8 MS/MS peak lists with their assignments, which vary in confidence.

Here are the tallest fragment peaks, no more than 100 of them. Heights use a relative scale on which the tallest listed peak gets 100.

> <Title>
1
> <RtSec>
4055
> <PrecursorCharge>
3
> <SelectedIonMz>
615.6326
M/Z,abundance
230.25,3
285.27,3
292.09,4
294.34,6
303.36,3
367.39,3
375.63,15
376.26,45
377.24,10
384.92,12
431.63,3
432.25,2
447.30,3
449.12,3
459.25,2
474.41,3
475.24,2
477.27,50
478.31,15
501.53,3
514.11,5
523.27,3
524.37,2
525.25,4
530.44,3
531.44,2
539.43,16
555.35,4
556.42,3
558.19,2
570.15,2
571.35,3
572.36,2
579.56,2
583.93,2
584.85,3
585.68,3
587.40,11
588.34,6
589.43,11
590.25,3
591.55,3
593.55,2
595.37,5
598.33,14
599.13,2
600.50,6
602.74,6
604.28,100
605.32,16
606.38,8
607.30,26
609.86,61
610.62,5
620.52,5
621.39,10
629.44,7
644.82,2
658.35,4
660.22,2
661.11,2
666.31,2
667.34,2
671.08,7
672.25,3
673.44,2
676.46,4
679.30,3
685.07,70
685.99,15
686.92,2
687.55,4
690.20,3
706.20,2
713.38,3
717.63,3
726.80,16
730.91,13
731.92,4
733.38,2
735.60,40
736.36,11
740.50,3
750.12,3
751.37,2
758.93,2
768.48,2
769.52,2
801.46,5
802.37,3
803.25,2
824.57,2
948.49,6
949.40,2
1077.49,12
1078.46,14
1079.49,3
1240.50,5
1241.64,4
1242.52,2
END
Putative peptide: MQQHFEFEYQTK(+229.16)
Reliability: 99%
Species: Homo sapiens
Fragment annotation:
| m/z | ion |
|---|---|
| 376.26 | y1 |
| 377.24 | y1 iso1 |
| 384.92 | y4++ |
| 477.27 | y2 |
| 478.31 | y2 iso1 |
| 525.25 | b4 |
| 539.43 | b8++ |
| 587.40 | y7++ or y3-H2O |
| 609.86 | precursor-H2O+++ |
| 685.07 | b10++ |
| 726.80 | b11-NH3++ or b11-H2O++ |
| 735.60 | b11++ |
| 768.48 | y4 |
| 948.49 | b7 |
| 949.40 | b7 iso1 |
| 1077.49 | b8 |
| 1240.50 | b9 |
| 1241.64 | b9 iso1 |

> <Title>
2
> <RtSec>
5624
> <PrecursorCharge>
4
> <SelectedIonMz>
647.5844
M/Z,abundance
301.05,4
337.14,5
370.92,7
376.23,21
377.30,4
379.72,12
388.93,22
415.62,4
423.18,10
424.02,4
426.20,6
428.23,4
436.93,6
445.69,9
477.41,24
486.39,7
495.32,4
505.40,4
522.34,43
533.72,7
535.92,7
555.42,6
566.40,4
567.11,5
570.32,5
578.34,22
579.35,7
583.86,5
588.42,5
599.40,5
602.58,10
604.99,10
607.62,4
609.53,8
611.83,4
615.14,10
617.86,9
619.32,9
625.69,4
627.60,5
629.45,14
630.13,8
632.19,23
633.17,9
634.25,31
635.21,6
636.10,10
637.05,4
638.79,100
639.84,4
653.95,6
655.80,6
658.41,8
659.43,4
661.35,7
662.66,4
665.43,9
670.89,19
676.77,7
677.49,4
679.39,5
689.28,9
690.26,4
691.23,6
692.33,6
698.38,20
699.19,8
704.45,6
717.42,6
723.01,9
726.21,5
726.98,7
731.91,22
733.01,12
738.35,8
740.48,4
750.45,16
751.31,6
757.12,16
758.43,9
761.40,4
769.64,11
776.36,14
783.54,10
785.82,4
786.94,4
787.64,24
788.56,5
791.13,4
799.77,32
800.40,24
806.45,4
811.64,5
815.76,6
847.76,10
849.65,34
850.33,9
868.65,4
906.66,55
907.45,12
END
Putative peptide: YHINSVHAEDWFVVNPTTTK(+229.16)
Reliability: 99%
Species: Homo sapiens
Fragment annotation:
| m/z | ion |
|---|---|
| 301.05 | b2 |
| 376.23 | y1 |
| 377.30 | y1 iso1 |
| 388.93 | y5++ |
| 477.41 | y2 |
| 578.34 | y3 |
| 579.35 | y3 iso1 |
| 615.14 | b5 |
| 679.39 | y4 |
| 750.45 | b12++ |
| 758.43 | y5-H2O |
| 776.36 | y5 |
| 799.77 | b13++ |
| 849.65 | b14++ |
| 906.66 | b15++ |

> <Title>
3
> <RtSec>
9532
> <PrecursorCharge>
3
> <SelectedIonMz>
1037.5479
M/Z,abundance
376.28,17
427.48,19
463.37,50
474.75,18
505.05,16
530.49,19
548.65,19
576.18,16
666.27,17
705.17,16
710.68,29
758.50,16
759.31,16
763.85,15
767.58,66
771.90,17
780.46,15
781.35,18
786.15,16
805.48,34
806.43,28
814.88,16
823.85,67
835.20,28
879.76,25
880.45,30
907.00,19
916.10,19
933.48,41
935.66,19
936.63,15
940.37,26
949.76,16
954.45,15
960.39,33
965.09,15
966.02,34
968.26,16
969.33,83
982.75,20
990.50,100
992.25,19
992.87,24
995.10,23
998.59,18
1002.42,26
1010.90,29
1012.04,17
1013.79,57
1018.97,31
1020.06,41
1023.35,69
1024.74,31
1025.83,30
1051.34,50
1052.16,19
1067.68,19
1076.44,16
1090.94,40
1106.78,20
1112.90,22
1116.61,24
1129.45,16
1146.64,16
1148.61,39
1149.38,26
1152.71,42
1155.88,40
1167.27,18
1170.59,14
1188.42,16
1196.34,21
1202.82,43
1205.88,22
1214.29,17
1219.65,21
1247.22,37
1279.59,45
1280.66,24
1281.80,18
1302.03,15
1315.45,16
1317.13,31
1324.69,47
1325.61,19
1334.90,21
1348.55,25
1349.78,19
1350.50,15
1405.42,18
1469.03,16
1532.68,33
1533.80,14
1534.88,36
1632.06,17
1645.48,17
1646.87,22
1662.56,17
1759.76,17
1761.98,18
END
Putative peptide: (+229.16)-GGC(+57.02)VDSTN(+0.98)QSLALLLM(+15.99)TLGQQDVSK(+229.16)
Reliability: 35%
Alternatives: (+229.16)-GGC(+57.02)VDSTNQ(+0.98)SLALLLM(+15.99)TLGQQDVSK(+229.16) - 30%; (+229.16)-GGC(+57.02)VDSTNQSLALLLM(+15.99)TLGQQDVSK(+229.16) with an M+1 precursor - 15%; something unlisted - 20%
Either deamidation, or the instrument picked a heavier isotope.
Fragment annotation (best match):
| m/z | ion |
|---|---|
| 376.28 | y1 |
| 463.37 | y2 |
| 758.50 | b13-H2O++ |
| 767.58 | b13++ |
| 805.48 | y5 |
| 823.85 | b14++ |
| 880.45 | b15++ |
| 933.48 | y6 |
| 954.45 | b16++ |
| 990.50 | y7 |
| 1324.69 | b23++ |
| 1646.87 | b14 |
| 1759.76 | b15 |
| 1761.98 | y14 |

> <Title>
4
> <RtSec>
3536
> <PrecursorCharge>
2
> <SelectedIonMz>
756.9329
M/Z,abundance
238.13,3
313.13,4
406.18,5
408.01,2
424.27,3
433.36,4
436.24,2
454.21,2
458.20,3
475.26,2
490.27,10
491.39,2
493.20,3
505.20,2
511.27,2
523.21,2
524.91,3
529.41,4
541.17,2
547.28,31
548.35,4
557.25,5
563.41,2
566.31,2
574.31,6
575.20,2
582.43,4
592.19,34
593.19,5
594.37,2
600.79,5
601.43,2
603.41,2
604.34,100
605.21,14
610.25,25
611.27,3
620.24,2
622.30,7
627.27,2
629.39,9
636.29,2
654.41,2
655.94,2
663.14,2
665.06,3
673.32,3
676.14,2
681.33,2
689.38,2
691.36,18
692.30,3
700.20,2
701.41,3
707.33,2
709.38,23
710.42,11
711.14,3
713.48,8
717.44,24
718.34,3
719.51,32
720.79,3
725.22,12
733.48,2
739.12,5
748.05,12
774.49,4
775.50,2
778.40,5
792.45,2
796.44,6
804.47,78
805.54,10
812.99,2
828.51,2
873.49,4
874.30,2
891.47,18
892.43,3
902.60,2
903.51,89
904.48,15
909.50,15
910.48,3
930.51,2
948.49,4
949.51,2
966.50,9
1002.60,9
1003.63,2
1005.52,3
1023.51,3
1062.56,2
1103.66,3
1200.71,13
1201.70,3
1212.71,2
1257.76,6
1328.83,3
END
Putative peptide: SPAGPTVVSIGGGK(+229.16)G
Reliability: 99%
Species: Homo sapiens
Fragment annotation:
| m/z | ion |
|---|---|
| 238.13 | b3-H2O |
| 313.13 | b4 |
| 433.36 | y2 |
| 490.27 | y3 |
| 491.39 | y3 iso1 |
| 493.20 | b6-H2O |
| 511.27 | b6 |
| 529.41 | y4-H2O |
| 547.28 | y4 |
| 548.35 | y4 iso1 |
| 604.34 | y5 |
| 605.21 | y5 iso1 |
| 610.25 | b7 |
| 611.27 | b7 iso1 |
| 629.39 | y12++ |
| 691.36 | b8-H2O |
| 692.30 | b8-H2O iso1 |
| 709.38 | b8 |
| 710.42 | b8 iso1 |
| 717.44 | y6 |
| 718.34 | y6 iso1 |
| 719.51 | b14++ |
| 748.05 | precursor-H2O++ |
| 778.40 | b9-H2O |
| 796.44 | b9 |
| 804.47 | y7 |
| 805.54 | y7 iso1 |
| 891.47 | b10-H2O |
| 892.43 | b10-H2O iso1 |
| 903.51 | y8 |
| 904.48 | y8 iso1 |
| 909.50 | b10 |
| 910.48 | b10 iso1 |
| 948.49 | b11-H2O |
| 966.50 | b11 |
| 1002.60 | y9 |
| 1003.63 | y9 iso1 |
| 1005.52 | b12-H2O |
| 1023.51 | b12 |
| 1062.56 | b13-H2O |
| 1103.66 | y10 |
| 1200.71 | y11 |
| 1201.70 | y11 iso1 |
| 1257.76 | y12 |
| 1328.83 | y13 |

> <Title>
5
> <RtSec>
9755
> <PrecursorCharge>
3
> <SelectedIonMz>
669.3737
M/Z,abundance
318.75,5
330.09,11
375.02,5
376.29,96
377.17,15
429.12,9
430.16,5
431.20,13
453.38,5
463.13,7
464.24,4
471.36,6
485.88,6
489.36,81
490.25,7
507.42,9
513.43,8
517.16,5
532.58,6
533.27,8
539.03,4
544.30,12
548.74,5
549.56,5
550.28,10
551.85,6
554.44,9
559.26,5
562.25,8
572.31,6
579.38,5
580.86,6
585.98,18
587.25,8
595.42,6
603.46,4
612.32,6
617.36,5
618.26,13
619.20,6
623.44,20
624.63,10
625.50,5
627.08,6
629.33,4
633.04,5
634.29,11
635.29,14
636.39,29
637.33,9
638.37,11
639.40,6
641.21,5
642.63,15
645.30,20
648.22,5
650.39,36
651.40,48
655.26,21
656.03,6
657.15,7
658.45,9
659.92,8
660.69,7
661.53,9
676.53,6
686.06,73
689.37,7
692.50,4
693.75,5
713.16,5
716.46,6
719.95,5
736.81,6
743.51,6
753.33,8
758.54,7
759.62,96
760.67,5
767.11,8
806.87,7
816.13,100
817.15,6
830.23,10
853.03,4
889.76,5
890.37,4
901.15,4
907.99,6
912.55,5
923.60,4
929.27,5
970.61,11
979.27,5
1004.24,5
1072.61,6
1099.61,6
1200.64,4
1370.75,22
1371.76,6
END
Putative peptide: TPETLLPFAEAEAFLK(+229.16)
Reliability: 99%
Species: Homo sapiens
Fragment annotation:
| m/z | ion |
|---|---|
| 376.29 | y1 |
| 377.17 | y1 iso1 |
| 429.12 | b4 |
| 489.36 | y2 |
| 490.25 | y2 iso1 |
| 550.28 | b10++ |
| 554.44 | y8++ |
| 585.98 | b11++ |
| 636.39 | y3 |
| 650.39 | b12++ |
| 655.26 | b6 |
| 676.53 | y10++ |
| 686.06 | b13++ |
| 759.62 | b14++ |
| 816.13 | b15++ |
| 970.61 | b9 |
| 1099.61 | b10 |
| 1370.75 | b13 |
| 1371.76 | b13 iso1 |

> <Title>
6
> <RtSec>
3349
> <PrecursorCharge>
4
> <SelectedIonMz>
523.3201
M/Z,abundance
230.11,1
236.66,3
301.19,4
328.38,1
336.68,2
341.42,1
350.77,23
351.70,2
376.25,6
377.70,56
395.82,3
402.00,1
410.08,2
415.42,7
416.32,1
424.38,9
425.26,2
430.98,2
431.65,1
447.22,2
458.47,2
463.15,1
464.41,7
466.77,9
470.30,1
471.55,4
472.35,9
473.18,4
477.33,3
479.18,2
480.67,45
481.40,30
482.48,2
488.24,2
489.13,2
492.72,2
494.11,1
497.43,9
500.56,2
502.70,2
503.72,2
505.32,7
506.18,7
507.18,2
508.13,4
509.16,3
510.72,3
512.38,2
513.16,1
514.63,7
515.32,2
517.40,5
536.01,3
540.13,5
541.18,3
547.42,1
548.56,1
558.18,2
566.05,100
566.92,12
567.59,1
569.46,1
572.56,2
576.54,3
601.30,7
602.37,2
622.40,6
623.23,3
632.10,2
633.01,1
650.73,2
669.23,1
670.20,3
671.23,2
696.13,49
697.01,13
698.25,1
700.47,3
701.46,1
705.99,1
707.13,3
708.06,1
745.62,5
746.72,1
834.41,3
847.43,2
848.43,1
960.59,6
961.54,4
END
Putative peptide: NK(+229.16)EVFIPQDGK(+229.16)K(+229.16)
Reliability: 99%
Species: Homo sapiens
Fragment annotation:
| m/z | ion |
|---|---|
| 350.77 | b4++ |
| 376.25 | y1 |
| 377.70 | y6+++ |
| 424.38 | b5++ |
| 472.35 | b2 |
| 473.18 | b2 iso1 |
| 480.67 | b6++ |
| 497.43 | y9+++ |
| 566.05 | y6++ |
| 601.30 | b3 |
| 602.37 | b3 iso1 |
| 622.40 | y7++ |
| 696.13 | y8++ |
| 700.47 | b4 |
| 701.46 | b4 iso1 |
| 745.62 | y9++ |
| 960.59 | b6 |
| 961.54 | b6 iso1 |

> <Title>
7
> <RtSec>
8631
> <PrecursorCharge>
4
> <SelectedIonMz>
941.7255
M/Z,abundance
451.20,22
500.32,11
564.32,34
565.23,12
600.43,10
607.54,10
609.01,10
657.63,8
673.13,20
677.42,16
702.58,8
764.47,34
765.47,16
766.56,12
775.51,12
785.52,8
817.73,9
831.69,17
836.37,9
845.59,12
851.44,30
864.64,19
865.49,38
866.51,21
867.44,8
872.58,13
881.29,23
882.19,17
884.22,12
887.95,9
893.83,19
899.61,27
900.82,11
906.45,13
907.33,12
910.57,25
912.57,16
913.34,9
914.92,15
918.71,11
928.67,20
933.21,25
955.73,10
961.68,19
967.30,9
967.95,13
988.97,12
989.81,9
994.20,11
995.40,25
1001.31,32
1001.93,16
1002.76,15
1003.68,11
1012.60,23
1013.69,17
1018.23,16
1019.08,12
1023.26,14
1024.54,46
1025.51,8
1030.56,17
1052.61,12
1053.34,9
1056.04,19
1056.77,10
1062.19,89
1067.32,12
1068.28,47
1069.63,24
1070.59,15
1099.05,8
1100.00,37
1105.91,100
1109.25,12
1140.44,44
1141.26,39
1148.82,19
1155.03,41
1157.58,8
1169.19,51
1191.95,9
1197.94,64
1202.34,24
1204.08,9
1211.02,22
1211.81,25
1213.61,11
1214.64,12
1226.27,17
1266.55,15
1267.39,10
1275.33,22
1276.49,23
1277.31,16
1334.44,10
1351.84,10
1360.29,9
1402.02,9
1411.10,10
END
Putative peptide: K(+229.16)LADQC(+57.02)TGLQGFLVFHSFGGGTGSGFTSLLM(+15.99)ER
Reliability: 70%
Alternatives: (+229.16)-KLADQC(+57.02)TGLQGFLVFHSFGGGTGSGFTSLLM(+15.99)ER - 25%
Localization is not certain.
Fragment annotation (best match):
| m/z | ion |
|---|---|
| 451.20 | y3 |
| 564.32 | y4 |
| 565.23 | y4 iso1 |
| 609.01 | b9++ |
| 673.13 | b10++ |
| 677.42 | y5 |
| 764.47 | y6 |
| 765.47 | y6 iso1 |
| 785.52 | b5 |
| 831.69 | b13++ |
| 865.49 | y7 |
| 866.51 | y7 iso1 |
| 881.29 | b14++ |
| 1001.31 | b27+++ |
| 1012.60 | y8 |
| 1013.69 | y8 iso1 |
| 1023.26 | b16++ |
| 1069.63 | y9 |
| 1070.59 | y9 iso1 |
| 1140.44 | b18++ |
| 1213.61 | y11 |
| 1276.49 | b22++ |

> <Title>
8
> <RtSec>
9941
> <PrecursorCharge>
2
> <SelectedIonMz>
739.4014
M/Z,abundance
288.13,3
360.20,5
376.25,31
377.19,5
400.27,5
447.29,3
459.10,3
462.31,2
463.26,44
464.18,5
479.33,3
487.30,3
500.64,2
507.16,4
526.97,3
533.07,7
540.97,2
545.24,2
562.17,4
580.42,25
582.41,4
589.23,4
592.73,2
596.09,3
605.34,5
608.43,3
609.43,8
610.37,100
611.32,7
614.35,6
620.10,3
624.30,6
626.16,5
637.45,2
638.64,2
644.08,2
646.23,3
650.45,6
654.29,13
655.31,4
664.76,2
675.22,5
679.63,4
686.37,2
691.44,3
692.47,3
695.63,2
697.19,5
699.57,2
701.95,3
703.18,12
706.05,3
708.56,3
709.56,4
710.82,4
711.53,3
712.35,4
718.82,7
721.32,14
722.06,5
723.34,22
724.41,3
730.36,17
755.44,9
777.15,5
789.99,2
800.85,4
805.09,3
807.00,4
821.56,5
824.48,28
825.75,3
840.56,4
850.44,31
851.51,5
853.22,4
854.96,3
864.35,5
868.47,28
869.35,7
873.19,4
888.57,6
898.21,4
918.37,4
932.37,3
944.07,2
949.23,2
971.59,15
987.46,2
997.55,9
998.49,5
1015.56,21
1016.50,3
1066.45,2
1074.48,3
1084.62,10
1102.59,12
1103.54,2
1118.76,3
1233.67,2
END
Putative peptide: MLDFFTIFSK(+229.16)
Reliability: 99%
Species: Homo sapiens
Fragment annotation:
| m/z | ion |
|---|---|
| 360.20 | b3 |
| 376.25 | y1 |
| 377.19 | y1 iso1 |
| 463.26 | y2 |
| 464.18 | y2 iso1 |
| 479.33 | a4 |
| 507.16 | b4 |
| 610.37 | y3 |
| 611.32 | y3 iso1 |
| 654.29 | b5 |
| 655.31 | b5 iso1 |
| 723.34 | y4 |
| 724.41 | y4 iso1 |
| 730.36 | precursor-H2O++ |
| 755.44 | b6 |
| 824.48 | y5 |
| 850.44 | b7-H2O |
| 851.51 | b7-H2O iso1 |
| 868.47 | b7 |
| 869.35 | b7 iso1 |
| 971.59 | y6 |
| 997.55 | b8-H2O |
| 998.49 | b8-H2O iso1 |
| 1015.56 | b8 |
| 1016.50 | b8 iso1 |
| 1084.62 | b9-H2O |
| 1102.59 | b9 |
| 1103.54 | b9 iso1 |
| 1233.67 | y8 |

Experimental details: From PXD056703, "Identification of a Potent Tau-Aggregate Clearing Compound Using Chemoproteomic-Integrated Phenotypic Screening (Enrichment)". Organism: Homo sapiens. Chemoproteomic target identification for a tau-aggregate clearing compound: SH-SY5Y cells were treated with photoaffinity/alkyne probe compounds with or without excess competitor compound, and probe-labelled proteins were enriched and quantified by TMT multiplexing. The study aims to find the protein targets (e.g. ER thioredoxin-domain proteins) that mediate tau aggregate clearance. Live SH-SY5Y cells treated with probe (5 µM) ± competitor (25 µM) 30 min; lysis, CuAAC click to biotin-azide, MeOH/CHCl3 precipitation, reduction/alkylation, streptavidin enrichment, on-bead trypsin digestion, TMT labelling, fractionation; Orbitrap Fusion Lumos. Sample details: strain: SH-SY5Y; material: cell lysate; extract: streptavidin enrichment of probe-labelled proteins. Cleavage enzyme: trypsin. MS2 spectra: CID, acquired on Orbitrap Fusion Lumos. Fragment tolerance: 0.5 m/z.